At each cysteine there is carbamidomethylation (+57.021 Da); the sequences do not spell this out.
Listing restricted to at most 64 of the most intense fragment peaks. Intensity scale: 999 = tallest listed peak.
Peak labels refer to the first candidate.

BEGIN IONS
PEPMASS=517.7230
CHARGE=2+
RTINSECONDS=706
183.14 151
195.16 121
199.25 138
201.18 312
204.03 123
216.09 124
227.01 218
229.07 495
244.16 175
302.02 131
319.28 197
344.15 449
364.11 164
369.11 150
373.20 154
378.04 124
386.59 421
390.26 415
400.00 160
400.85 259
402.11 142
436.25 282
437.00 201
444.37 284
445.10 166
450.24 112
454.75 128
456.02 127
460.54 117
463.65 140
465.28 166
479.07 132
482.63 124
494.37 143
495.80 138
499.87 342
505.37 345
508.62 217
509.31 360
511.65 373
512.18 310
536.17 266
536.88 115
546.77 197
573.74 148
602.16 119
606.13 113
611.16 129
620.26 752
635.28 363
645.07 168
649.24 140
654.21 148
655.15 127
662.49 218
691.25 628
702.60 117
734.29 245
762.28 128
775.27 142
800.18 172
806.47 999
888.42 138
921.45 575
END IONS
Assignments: [(319.28, "y(3) +GSR"), (390.26, "y(4) +A"), (505.37, "y(5) +D"), (620.26, "y(6) +N[Deamidated]"), (691.25, "y(7) +A"), (806.47, "y(8) +D"), (921.45, "y(9) +D"), (229.07, "b(2) +LD"), (344.15, "b(3) +D"), (373.20, "y(4)-NH3"), (512.18, "b(5)-H2O"), (201.18, "a(2)"), (244.16, "y(2)-H2O or y(5)-H2O++"), (508.62, "precursor-H2O++")]
Suggested sequence: LDDAN[Deamidated]DAGSR (almost certain)
Elemental formula: C39H63N13O20 | Calculated mass: 1033.4312 Da | Mass error: +0.2 ppm | Share of listed intensity explained: 40% | Bond coverage: 7 of 9 | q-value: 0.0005 | Protein match: DNA topoisomerase 2-alpha (Top2a, Q01320) | Residues: 440-449 | Organism: Mus musculus | Residues whose order the peaks leave open: G8-R10

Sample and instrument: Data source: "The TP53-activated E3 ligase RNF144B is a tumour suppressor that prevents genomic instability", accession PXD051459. The sample was prepared from Mus musculus. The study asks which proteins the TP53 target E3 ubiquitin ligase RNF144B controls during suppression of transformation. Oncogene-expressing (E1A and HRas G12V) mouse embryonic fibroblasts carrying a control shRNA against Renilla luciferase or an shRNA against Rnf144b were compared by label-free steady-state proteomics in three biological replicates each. Sample details: material: oncogene-expressing (E1A, HRas G12V) mouse embryonic fibroblasts; genotype: Rnf144b knockdown (shRNA); medium: DMEM with 10% FBS. enzyme=trypsin. Which instrument and fragmentation? Orbitrap Eclipse and HCD. Fragment m/z values are accurate only to about 0.5.